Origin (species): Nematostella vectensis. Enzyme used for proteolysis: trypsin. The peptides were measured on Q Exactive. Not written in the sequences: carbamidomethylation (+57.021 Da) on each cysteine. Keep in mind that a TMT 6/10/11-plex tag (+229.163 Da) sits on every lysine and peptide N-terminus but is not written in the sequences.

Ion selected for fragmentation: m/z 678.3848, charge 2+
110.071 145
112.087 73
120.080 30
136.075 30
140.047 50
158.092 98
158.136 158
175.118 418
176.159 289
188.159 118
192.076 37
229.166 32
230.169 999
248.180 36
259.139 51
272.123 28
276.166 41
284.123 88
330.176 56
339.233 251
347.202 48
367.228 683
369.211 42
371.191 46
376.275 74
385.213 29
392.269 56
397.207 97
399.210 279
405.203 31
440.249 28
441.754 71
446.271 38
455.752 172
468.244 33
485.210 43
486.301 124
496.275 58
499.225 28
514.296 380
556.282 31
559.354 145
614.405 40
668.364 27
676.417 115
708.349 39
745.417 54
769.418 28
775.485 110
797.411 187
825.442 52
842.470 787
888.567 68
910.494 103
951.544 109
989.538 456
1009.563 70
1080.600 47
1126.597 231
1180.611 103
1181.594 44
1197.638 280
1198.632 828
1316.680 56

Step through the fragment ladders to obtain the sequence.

The 2+ precursor at m/z 678.3848 corresponds to a neutral mass of 1354.755 Da.

y ladder as read from the C-terminus, with water plus a proton (19.018) as the base:
y1 175.118: +156.100 = R
y2 276.166: +101.048 = T
y3 347.202: +71.036 = A
y4 446.271: +99.069 = V
y5 559.354: +113.083 = L/I
y? 745.417: +186.063 = perhaps W, or A + D, or E + G (order unknown)
y? 842.470: +97.053 = P
y? 989.538: +147.068 = F
Delta (MH+ - last y): 366.22 = H with the terminal +229.16

b series, reading in from the N-terminus, initial value a proton (1.007):
b1 367.228: +366.221 = H with the terminal +229.16
b2 514.296: +147.068 = F
b4 668.364: +154.068 = perhaps G + P (order unknown)
b5 797.411: +129.047 = E
b6 910.494: +113.083 = L/I
b7 1009.563: +99.069 = V
b8 1080.600: +71.037 = A
Last b ion to whole peptide (MH+, less water): 257.15 = perhaps R + T (order unknown)

From b 668.364, y 745.417 and the neutral mass: 57.01 = G

Peptide match HFPGEIVATR; calc. mass 1354.756 Da. Caveat: nothing in these steps tells L from I.

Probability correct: 99%
Identified fragments: 230.17 whole tag, 842.47 y8, 367.23 b1, 989.54 y9, 175.12 y1, 514.30 b2, 399.21 b5^2, 339.23 a1, 797.41 b5, 455.75 b6^2, 110.07 immonium H, 559.35 y5, 486.30 a2, 910.49 b6, 158.09 y1-NH3, 397.21 internal-PGEI, 284.12 internal-PGE, 112.09 immonium R-NH3, 1009.56 b7, 496.28 b7-H2O^2, 330.18 y3-NH3, 745.42 y7, 825.44 y8-NH3, 259.14 y2-NH3, 347.20 y3, 1080.60 b8, 276.17 y2, 446.27 y4, 120.08 immonium F, 769.42 a5, 668.36 b4